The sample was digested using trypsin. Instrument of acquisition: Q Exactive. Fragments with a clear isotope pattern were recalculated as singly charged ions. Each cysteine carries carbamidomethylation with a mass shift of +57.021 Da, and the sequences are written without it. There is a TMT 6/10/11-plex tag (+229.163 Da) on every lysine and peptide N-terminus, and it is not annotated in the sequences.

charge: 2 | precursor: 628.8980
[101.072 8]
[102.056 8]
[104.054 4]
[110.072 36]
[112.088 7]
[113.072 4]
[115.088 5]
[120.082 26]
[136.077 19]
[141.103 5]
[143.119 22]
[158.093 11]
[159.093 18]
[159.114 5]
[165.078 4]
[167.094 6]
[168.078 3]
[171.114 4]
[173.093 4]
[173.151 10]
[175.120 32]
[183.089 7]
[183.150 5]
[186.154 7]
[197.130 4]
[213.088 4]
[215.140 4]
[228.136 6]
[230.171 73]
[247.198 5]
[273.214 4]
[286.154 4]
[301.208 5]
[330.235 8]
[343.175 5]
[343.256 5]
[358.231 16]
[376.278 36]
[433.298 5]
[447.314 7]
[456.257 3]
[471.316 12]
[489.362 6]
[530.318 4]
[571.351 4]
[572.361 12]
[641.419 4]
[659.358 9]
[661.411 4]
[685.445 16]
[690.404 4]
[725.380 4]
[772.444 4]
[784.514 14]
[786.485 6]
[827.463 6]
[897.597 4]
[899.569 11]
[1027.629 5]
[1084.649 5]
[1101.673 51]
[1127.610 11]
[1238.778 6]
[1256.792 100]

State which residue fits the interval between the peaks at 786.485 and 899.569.
The observed gap, 113.084, agrees with the residue mass of leucine or isoleucine (L/I), 113.084.

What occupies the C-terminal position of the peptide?
Arginine [R].

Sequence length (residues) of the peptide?
It contains 10 residues.

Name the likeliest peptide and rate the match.
QLTLVLGGAR
Posterior probability: 99%

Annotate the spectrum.
175.120 is y1, 786.485 is y8, 899.569 is y9, 358.231 is b1, 471.316 is b2, 572.361 is b3, 685.445 is b4, 784.514 is b5, 897.597 is b6, 158.093 is y1-NH3, 286.154 is y3-NH3, 343.175 is y4-NH3, 456.257 is y5-NH3, 330.235 is a1, 1256.792 is precursor, 228.136 is internal-LGG, 101.072 is Q immonium, 112.088 is R-NH3 immonium, 230.171 is intact tag